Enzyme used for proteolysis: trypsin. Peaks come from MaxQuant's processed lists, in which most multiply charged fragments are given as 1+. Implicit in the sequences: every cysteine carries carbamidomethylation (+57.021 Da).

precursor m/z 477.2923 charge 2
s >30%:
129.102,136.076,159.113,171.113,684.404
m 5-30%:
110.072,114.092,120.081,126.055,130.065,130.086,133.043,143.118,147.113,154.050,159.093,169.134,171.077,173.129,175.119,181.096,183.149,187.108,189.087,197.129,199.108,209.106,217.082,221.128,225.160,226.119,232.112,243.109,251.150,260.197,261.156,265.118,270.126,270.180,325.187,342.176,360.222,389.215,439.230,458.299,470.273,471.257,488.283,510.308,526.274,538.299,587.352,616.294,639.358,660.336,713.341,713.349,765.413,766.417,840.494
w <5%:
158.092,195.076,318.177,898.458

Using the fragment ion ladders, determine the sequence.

Converting the precursor at m/z 477.2923 (2+) to neutral mass gives 952.570 Da.

The y ladder begins at 19.018 (water plus a proton) and is read from the C-terminus:
y1 147.113: +128.095 = K
y3 360.222: +213.109 = a gap that may be G + R, or N + V (this step gives no order)
y4 488.283: +128.061 = Q
y5 587.352: +99.069 = V
y6 684.404: +97.052 = P
y? 840.494: +156.090 = a gap that may be R, or G + V (this step gives no order)
Intact peptide (MH+) less the final y ion: 113.08 = L/I

b series, read from the N-terminus, beginning at a proton (1.007):
b2 171.113: +170.106 = a gap that may be A + V, or G + L/I (this step gives no order)
b3 270.180: +99.067 = V

From b 171.113, y 840.494 and the neutral mass: 57.02 = G

So far the sequence reads LGVPVQ[213.109]K, with masses in place of the unread parts. L is written for L/I.

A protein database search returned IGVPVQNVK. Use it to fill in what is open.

NV weighs 213.111, for the gap of 213.109.
Its calculated mass is 952.571 Da, and the precursor gives 952.570.

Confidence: firm, 99%
Fragment ions:
y6 684.40
y1-H2O 129.10
b2 171.11
int. PVQN 439.23
y1 147.11
int. PVQ 325.19
y4 488.28
y5 587.35
int. PVQNV 538.30
y3 360.22
y4-NH3 471.26
y1-NH3 130.09
y8 840.49
y4-H2O 470.27
int. VQN 342.18
a2 143.12
b3 270.18